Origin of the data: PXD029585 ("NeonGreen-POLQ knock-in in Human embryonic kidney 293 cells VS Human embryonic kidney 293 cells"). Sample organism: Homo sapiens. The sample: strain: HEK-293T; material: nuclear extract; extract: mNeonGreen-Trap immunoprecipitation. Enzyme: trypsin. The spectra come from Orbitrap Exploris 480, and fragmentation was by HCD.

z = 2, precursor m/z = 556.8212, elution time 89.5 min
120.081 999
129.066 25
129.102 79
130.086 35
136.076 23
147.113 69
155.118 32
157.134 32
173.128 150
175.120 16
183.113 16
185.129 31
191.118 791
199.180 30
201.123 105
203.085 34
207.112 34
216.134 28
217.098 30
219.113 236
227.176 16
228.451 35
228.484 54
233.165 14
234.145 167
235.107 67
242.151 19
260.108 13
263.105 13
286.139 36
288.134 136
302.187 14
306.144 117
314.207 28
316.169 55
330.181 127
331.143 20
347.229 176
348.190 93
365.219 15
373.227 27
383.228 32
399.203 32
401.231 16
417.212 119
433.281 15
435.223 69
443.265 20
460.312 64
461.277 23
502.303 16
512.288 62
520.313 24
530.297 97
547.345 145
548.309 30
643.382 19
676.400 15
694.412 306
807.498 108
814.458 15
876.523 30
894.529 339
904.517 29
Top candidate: AFSLFSILSK - 0.99
PTMs: none
Molecular formula: C54H85N11O14
Matched intensity: 82%
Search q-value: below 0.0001
Neutral mass: 1111.628 Da
Residues the ladder does not order: A1-F2
Ions assigned: 120.08 is imm(F), 129.10 is y1-H2O, 130.09 is y1-NH3, 147.11 is y1, 173.13 is internal SL-CO, 183.11 is internal SL-H2O, 191.12 is a2, 199.18 is internal IL-CO, 201.12 is internal SL, 207.11 is internal FS-CO, 216.13 is y2-H2O, 217.10 is internal FS-H2O, 219.11 is b2, 227.18 is internal IL, 234.15 is y2, 235.11 is internal FS, 288.13 is b3-H2O, 306.14 is b3, 314.21 is internal SIL, 330.18 is internal FSL-H2O, 347.23 is y3, 348.19 is internal FSL, 435.22 is internal SLFS, 460.31 is y4, 461.28 is internal LFSI, 547.35 is y5, 548.31 is precursor-NH3 2+, 676.40 is y6-H2O, 694.41 is y6, 807.50 is y7, 876.52 is y8-H2O, 894.53 is y8